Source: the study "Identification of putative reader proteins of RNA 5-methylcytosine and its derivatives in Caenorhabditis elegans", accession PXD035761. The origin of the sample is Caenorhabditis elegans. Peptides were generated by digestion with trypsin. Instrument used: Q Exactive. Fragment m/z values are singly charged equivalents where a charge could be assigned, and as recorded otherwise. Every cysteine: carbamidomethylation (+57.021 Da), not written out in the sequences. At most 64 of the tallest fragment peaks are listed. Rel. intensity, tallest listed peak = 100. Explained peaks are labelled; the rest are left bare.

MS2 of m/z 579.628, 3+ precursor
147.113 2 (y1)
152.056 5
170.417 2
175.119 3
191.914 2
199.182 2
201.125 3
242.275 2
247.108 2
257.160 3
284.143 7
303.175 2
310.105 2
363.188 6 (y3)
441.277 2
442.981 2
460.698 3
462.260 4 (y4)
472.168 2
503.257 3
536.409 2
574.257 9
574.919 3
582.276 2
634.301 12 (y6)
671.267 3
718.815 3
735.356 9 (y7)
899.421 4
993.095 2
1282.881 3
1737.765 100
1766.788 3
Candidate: AGGVVEAAIAYTGDVTDK
Confidence in the match: 90%
Lower-ranked matches: n/a
Molecular formula: C75H121N19O28; Theoretical neutral mass: 1735.8628 Da; Bonds covered: 5 of 17; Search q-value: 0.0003; From protein: Pyruvate carboxylase 1 (pyc-1, O17732); Location: 692-709; Protein's organism: Caenorhabditis elegans; Residues whose order the peaks leave open: A1-Y11, G13-D14, T16-D17